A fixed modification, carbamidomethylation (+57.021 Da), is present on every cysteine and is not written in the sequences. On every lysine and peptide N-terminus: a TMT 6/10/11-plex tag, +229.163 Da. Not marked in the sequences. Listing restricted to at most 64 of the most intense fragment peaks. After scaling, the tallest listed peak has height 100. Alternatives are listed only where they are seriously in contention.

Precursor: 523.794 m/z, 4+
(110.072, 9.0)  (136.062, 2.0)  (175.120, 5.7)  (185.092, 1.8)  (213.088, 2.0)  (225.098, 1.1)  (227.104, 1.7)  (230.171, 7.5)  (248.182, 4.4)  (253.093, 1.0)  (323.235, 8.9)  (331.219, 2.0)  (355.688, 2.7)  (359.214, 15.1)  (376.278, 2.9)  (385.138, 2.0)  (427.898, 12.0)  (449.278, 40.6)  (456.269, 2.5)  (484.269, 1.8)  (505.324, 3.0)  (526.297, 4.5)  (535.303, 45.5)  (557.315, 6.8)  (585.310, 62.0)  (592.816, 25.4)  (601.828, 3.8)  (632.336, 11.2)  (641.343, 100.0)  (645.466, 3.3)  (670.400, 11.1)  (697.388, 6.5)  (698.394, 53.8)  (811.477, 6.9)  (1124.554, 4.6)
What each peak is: 175.120 [y1]; 645.466 [y3]; 323.235 [y3²⁺]; 449.278 [y5²⁺]; 535.303 [y7²⁺]; 592.816 [y8²⁺]; 641.343 [y9²⁺]; 427.898 [y9³⁺]; 359.214 [b1]; 456.269 [b2]; 585.310 [b3]; 698.394 [b4]; 811.477 [b5]; 526.297 [y7-H2O²⁺]; 632.336 [y9-H2O²⁺]; 331.219 [a1]; 557.315 [a3]; 670.400 [a4]; 185.092 [int PD-CO]; 213.088 [int PD]; 225.098 [int DH-CO]; 227.104 [int PE]; 253.093 [int DH]; 385.138 [int PDGD]; 110.072 [immonium H]; 230.171 [cleaved tag]
Best candidate: EPEILPDGDHDLKR 0.99
Matched intensity: 93% | Cleavages seen: 10 of 13 | Precursor neutral mass: 2091.147 Da | Residues whose order the peaks leave open: G8-D9, H10-D11, L12-K13

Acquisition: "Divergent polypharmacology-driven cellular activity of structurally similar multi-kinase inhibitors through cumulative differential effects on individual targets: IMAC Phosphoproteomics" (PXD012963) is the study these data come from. The sample was prepared from Homo sapiens. Sample conditions: strain: NCI-H1155; material: cells; health: lung cancer cell line; dose: 1 µM; time: 3 h; extract: IMAC phosphopeptide enrichment; tmt channels: DMSO vehicle, foretinib, cabozantinib (duplicates each). Proteins were subjected to digestion with trypsin. Data were collected on Q Exactive.